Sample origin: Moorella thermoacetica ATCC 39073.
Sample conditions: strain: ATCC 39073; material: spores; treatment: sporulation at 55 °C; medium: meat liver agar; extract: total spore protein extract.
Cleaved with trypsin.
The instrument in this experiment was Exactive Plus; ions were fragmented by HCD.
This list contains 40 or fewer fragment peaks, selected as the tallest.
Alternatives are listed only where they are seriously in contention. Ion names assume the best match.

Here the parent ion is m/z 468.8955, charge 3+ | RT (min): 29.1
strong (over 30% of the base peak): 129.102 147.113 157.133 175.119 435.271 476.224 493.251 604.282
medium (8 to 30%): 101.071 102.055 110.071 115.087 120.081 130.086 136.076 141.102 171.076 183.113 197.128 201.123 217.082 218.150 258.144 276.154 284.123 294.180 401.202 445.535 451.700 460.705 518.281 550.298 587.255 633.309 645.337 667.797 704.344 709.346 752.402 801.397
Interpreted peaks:
147.113  y1 +K
276.154  y2 +E
518.281  y4 +LE
633.309  y5 +D
704.344  y6 +A
801.397  y7 +P
401.202  y7^2
476.224  b4
604.282  b5 +Q
129.102  y1-18
130.086  y1-17
258.144  y2-18
587.255  b5-17
284.123  internal PAD
101.071  immonium Q
102.055  immonium E
120.081  immonium F
ID: RFGDQPADLEEK (confidence 0.99)
Modifications: none | Formula: C60H93N17O22 | Intensity explained: 51% | Cleavages seen: 7 of 11 | Stretches of unproven order: R1-D4, L9-E10